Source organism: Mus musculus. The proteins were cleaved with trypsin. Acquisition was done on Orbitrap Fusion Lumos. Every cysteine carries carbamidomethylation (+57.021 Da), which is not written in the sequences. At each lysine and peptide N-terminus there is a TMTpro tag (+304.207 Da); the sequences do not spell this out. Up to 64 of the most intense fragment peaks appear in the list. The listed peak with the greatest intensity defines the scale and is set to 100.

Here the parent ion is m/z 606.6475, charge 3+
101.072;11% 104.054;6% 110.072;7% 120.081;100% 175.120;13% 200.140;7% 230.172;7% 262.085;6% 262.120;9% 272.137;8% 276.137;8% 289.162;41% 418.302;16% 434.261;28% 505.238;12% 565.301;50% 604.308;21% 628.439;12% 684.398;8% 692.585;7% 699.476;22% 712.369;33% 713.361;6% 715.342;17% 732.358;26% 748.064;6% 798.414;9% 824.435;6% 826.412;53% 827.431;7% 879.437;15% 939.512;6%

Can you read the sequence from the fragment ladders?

Precursor m/z = 606.6475, charge = 3+, neutral mass = 1816.921 Da.

y-ion ladder, read starting at the C-terminus, from H2O plus a proton (19.018):
y1 175.120: +156.102 = R
y2 289.162: +114.042 = N
y4 505.238: +216.076 = perhaps D + T, or E + S (order unknown)
y5 604.308: +99.070 = V
y7 879.437: +275.129 = perhaps F + Q (order unknown)
From the end of the y ladder to the whole peptide (MH+): 938.49 = a gap, not read here

b series, N-terminal residue first, counted from a proton (1.007):
b1 434.261: +433.254 = E with the terminal +304.21
b2 565.301: +131.040 = M
b3 712.369: +147.068 = F
b4 826.412: +114.043 = N

Between the cleavages of b 826.412 and y 879.437, by the precursor mass: 113.09 = L/I

These singly charged ions give only part of the sequence: EMFNL(275.129 Da)V(216.076 Da)NR. Read L as L or I.

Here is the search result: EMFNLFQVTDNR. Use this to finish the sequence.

The gap of 275.129 is FQ, calculated 275.127.
The gap of 216.076 is TD, calculated 216.075.
Its calculated mass is 1816.910 Da, and the precursor gives 1816.921.

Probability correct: 99%
Fragment annotation: 120.081 -> imm F; 826.412 -> b4; 565.301 -> b2; 289.162 -> y2; 712.369 -> b3; 434.261 -> b1; 604.308 -> y5; 715.342 -> y6-NH3; 879.437 -> y7; 175.120 -> y1; 505.238 -> y4; 101.072 -> imm Q; 798.414 -> a4; 262.120 -> FN internal; 276.137 -> FQ internal; 272.137 -> y2-NH3; 104.054 -> imm M